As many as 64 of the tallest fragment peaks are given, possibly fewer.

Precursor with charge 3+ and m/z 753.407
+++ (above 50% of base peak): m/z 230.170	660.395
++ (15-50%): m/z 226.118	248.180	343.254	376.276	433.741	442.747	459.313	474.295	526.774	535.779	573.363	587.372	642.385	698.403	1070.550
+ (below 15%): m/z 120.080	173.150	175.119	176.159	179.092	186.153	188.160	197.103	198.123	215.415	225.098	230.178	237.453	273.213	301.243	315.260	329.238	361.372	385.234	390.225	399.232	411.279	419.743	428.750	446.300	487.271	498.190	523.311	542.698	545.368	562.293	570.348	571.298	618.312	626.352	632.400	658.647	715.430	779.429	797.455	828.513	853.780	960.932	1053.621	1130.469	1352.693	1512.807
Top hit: (+229.16)-LMVSHSADAPQIQQM(+15.99)K(+229.16)
Match confidence: 0.99
PTMs: a TMT 6/10/11-plex tag on the N-terminus, oxidation on M15 and a TMT 6/10/11-plex tag on K16
Share of listed intensity explained: 69%
Bonds covered: 11 of 15
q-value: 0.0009
Protein: Spectrin alpha chain, erythrocytic 1 (Spta1, D4A678)
Protein positions: 328-343
Species: Rattus norvegicus
Precursor neutral mass: 2257.199 Da
Marked peaks:
  197.103 int. SH-CO
  198.123 int. PQ-CO
  225.098 int. SH
  226.118 int. PQ
  230.170 tag ion
  315.260 a1
  343.254 b1
  376.276 y1
  399.232 b5 2+
  433.741 b6-H2O 2+
  442.747 b6 2+
  446.300 a2
  459.313 y2-CH4SO
  474.295 b2
  523.311 y2
  526.774 b8-H2O 2+
  535.779 b8 2+
  545.368 a3
  562.293 b9-H2O 2+
  571.298 b9 2+
  573.363 b3
  587.372 y3-CH4SO
  632.400 a4
  642.385 b4-H2O
  660.395 b4
  715.430 y4-CH4SO
  779.429 y4
  797.455 b5
  828.513 y5-CH4SO
  1053.621 y7-CH4SO
  1070.550 b8

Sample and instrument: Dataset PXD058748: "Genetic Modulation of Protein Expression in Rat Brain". The sample originates from Rattus norvegicus. Experimental condition: material: whole brain. Proteolysis was carried out with trypsin. Measured on Orbitrap Fusion (HCD).